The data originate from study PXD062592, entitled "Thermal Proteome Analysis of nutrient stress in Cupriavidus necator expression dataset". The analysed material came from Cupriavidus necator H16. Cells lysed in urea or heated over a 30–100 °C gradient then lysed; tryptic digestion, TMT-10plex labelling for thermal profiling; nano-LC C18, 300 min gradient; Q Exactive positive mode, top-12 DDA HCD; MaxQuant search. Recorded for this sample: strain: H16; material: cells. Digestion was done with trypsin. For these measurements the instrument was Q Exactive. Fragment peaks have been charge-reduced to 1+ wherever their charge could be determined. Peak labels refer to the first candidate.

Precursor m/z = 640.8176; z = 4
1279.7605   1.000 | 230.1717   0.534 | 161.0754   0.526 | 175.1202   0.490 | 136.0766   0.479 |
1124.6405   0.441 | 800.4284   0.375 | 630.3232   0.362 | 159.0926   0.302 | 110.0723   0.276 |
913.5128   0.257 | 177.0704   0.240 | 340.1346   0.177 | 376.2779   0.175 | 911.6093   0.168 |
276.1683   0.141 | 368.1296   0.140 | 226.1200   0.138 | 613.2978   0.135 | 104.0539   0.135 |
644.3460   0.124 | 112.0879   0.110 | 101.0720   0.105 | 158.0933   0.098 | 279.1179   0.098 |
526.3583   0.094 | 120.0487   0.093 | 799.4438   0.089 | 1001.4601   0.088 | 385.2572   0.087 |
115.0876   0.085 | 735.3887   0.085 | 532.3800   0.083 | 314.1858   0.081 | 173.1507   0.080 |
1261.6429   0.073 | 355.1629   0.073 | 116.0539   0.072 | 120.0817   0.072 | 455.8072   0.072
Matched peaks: 175.12 y1 +R | 799.44 y8 | 644.35 b4 | 158.09 y1-NH3 | 1001.46 b7-H2O | 101.07 imm. Q | 104.05 imm. M | 112.09 imm. R-NH3 | 230.17 tag ion
Proposed sequence: (tmt)-LADDC(cam)QSAAMQAGAAAPTQAGGLR
Est. probability: 0.60
Next best: anything else, probability 0.40
Measured neutral mass: 2559.241 Da